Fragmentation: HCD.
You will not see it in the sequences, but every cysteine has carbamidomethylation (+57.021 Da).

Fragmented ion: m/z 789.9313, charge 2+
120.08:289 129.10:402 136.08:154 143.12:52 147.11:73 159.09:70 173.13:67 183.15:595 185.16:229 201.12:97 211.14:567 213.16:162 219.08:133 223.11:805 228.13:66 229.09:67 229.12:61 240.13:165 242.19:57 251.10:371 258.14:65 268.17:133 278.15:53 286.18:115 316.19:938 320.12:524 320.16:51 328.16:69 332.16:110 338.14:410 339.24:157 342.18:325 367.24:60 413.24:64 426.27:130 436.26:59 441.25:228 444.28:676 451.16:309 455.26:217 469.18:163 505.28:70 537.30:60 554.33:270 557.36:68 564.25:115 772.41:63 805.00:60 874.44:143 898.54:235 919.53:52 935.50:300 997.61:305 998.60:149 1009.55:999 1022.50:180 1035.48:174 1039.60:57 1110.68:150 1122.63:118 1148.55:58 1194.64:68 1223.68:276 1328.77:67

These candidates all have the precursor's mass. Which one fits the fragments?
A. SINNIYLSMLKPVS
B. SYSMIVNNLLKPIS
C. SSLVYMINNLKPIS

B
Totals of matched b and y ions: 1 for A, 11 for B and 5 for C.

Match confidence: very high, 99%
Ion assignments: 316.19 -> y3, 444.28 -> y4, 557.36 -> y5, 898.54 -> y8, 997.61 -> y9, 1110.68 -> y10, 1328.77 -> y12, 251.10 -> b2, 338.14 -> b3, 469.18 -> b4, 1022.50 -> b9, 201.12 -> y2-H2O, 426.27 -> y4-H2O, 320.12 -> b3-H2O, 451.16 -> b4-H2O, 564.25 -> b5-H2O, 223.11 -> a2, 183.15 -> PI-CO internal, 185.16 -> IV-CO internal, 211.14 -> PI internal, 213.16 -> IV internal, 219.08 -> SM internal, 228.13 -> NL internal, 229.09 -> NN internal, 242.19 -> LK internal, 328.16 -> VNN internal, 339.24 -> LKP internal, 342.18 -> NNL internal, 441.25 -> IVNN internal, 455.26 -> NNLL internal, 136.08 -> immonium Y